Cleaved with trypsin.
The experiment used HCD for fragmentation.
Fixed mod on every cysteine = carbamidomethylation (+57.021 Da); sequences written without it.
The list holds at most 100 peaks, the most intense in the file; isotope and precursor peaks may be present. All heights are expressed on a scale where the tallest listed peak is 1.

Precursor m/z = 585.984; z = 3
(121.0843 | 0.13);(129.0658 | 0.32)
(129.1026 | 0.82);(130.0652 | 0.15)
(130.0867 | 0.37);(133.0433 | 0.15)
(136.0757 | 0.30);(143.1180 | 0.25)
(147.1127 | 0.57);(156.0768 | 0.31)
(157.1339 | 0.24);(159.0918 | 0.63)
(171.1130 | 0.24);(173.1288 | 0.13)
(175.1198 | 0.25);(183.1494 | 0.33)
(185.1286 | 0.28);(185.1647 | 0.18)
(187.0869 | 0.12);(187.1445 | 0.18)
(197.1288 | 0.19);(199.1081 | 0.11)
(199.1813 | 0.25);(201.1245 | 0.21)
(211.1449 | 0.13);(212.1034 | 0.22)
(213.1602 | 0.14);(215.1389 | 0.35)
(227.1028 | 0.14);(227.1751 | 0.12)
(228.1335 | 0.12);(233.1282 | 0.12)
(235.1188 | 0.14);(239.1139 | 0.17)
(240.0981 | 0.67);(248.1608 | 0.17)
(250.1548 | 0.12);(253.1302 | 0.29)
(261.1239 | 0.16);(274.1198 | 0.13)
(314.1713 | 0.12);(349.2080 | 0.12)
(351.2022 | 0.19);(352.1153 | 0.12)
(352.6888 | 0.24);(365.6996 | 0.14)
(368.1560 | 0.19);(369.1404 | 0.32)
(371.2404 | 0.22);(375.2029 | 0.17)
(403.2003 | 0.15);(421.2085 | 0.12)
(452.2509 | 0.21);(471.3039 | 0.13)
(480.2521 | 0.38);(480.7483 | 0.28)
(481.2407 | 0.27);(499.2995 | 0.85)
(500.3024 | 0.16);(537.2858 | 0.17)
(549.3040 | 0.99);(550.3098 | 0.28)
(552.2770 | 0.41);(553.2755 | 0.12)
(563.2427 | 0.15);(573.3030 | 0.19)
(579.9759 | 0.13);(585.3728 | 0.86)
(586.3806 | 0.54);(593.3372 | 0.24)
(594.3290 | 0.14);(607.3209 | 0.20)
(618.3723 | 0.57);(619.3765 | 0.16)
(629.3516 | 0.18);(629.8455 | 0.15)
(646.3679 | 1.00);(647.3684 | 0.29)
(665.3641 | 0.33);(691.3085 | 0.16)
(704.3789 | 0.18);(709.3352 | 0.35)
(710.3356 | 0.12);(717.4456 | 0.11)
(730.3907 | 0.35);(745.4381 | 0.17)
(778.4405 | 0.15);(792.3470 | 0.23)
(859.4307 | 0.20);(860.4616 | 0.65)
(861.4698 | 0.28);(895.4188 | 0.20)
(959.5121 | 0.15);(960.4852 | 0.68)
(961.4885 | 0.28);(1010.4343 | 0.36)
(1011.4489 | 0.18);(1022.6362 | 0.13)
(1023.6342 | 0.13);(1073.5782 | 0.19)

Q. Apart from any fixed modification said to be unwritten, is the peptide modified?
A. Modifications to report: none.

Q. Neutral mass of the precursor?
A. 1754.930 Da, i.e. (m/z − 1.00728) × 3.

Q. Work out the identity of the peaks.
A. {"147.1127": "y1", "248.1608": "y2", "349.2080": "y3", "480.2521": "y4", "593.3372": "y5", "730.3907": "y6", "365.6996": "y6++", "859.4307": "y7", "960.4852": "y8", "1073.5782": "y9", "537.2858": "y9++", "629.3516": "y11++", "704.3789": "b12++", "129.1026": "y1-H2O", "130.0867": "y1-NH3", "421.2085": "y7-H2O++", "239.1139": "b2-H2O", "240.0981": "b2-NH3", "368.1560": "b3-H2O", "369.1404": "b3-NH3", "481.2407": "b4-H2O", "552.2770": "b5-H2O", "665.3641": "b6-H2O", "778.4405": "b7-H2O", "573.3030": "b10-H2O++", "629.8455": "b11-H2O++", "579.9759": "prec-H2O+++", "314.1713": "int EIA", "553.2755": "b5-H2O iso1", "961.4885": "y8 iso1"}

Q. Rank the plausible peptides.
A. QQEIALITEHLMTTK, very high